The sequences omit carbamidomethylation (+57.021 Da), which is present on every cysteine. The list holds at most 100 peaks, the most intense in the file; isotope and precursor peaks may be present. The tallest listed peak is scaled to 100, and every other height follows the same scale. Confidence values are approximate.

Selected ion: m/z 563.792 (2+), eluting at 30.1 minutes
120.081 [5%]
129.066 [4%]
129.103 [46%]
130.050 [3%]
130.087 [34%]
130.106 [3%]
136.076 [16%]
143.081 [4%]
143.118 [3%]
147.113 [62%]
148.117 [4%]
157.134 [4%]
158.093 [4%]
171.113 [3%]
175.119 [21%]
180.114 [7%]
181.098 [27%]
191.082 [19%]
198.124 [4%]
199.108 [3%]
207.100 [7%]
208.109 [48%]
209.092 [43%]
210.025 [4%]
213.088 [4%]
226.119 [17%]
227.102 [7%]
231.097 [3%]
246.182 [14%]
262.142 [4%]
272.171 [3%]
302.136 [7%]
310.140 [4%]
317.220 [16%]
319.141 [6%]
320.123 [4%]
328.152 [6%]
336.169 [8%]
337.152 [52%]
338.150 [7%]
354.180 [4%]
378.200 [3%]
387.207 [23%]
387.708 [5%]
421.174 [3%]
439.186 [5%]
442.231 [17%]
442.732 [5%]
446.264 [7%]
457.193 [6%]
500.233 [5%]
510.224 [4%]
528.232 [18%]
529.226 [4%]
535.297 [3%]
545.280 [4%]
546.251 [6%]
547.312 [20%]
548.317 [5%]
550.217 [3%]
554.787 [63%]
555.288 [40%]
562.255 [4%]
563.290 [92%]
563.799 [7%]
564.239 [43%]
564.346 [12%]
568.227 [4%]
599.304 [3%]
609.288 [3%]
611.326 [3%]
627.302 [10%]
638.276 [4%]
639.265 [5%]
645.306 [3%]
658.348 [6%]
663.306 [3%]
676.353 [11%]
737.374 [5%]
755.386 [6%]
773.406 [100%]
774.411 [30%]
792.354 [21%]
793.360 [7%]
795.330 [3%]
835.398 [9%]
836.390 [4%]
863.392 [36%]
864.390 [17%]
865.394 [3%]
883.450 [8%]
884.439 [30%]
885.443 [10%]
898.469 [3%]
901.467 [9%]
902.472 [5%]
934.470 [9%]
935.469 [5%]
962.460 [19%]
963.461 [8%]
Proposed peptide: QPQPETEAVK [almost certain, 99%]
Modified residues: none
Formula: C48H79N13O18
Precursor neutral mass: 1125.569 Da
Residues whose order the peaks leave open: Q1-P2
Ions assigned: 129.10 y1-18; 130.09 y1-17; 130.11 y1-18 M+1; 143.12 int(AV-28); 147.11 y1; 148.12 y1 M+1; 171.11 int(AV); 198.12 a2; 199.11 int(PE-28); 208.11 b2-18; 209.09 b2-17; 213.09 int(ET-18); 226.12 b2; 227.10 int(PE); 231.10 int(ET); 246.18 y2; 302.14 int(TEA); 310.14 int(PET-18); 317.22 y3; 328.15 int(PET); 336.17 b3-18; 337.15 b3-17; 354.18 b3; 378.20 y7-18^2; 387.21 y7^2; 387.71 y7^2 M+1; 442.23 y8-18^2; 442.73 y8-18^2 M+1; 446.26 y4; 457.19 int(PETE); 528.23 int(PETEA); 547.31 y5; 548.32 y5 M+1; 554.79 prec-18^2; 555.29 prec-18^2 M+1; 627.30 int(PETEAV); 658.35 y6-18; 663.31 b6-18; 676.35 y6; 773.41 y7; 774.41 y7 M+1; 792.35 b7-18; 793.36 b7-18 M+1; 863.39 b8-18; 864.39 b8-18 M+1; 865.39 b8-18 M+2; 883.45 y8-18; 884.44 y8-17; 885.44 y8-17 M+1; 901.47 y8; 902.47 y8 M+1; 962.46 b9-18; 963.46 b9-18 M+1

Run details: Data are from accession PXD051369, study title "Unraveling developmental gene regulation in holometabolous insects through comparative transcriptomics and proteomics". Sample species: Bombyx mori. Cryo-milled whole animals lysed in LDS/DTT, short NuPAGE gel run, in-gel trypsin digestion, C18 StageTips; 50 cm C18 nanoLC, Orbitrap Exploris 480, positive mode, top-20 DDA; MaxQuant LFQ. Recorded for this sample: material: whole animal; time: pupa, day 3 post-pupation; stage: pupa. The digestion used trypsin. These are HCD spectra acquired on Orbitrap Exploris 480.